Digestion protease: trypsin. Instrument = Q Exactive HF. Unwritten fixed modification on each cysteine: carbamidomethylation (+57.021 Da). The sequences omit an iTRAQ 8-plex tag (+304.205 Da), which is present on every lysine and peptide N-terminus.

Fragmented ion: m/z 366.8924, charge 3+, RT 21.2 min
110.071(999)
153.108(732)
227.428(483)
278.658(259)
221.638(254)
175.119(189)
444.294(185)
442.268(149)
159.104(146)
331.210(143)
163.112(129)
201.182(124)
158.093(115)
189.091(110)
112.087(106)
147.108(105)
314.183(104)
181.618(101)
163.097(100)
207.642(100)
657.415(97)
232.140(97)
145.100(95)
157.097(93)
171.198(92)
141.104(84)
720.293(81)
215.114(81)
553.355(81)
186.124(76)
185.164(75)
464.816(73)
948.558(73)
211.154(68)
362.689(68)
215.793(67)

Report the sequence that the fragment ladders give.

The precursor sits at m/z 366.8924 with charge 3+, so the neutral mass is 1097.655 Da.

y series, C-terminal end first, starting from the mass of water plus a proton (19.018):
y1 175.119: +156.101 = R
y2 232.140: +57.021 = G
y3 331.210: +99.070 = V
y4 444.294: +113.084 = L/I
y6 657.415: +213.121 = a gap, perhaps G + R, or N + V
Remainder from the last y ion to MH+: 441.25 = H with the terminal +304.21

Reading, N- to C-terminus: H<gap 213.121>LVGR (unresolved stretches are given as masses). Read L as L or I.

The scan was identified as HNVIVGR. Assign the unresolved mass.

NV accounts for the 213.121 gap (calc. 213.111).
Calculated mass 1097.661 Da; observed 1097.655 Da.

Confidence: 0.99
Fragment ions:
m/z 110.07: imm H
m/z 112.09: imm R-NH3
m/z 157.10: VG internal
m/z 158.09: y1-NH3
m/z 175.12: y1
m/z 215.11: y2-NH3
m/z 221.64: b1++
m/z 232.14: y2
m/z 278.66: b2++
m/z 314.18: y3-NH3
m/z 331.21: y3
m/z 442.27: b1
m/z 444.29: y4
m/z 657.42: y6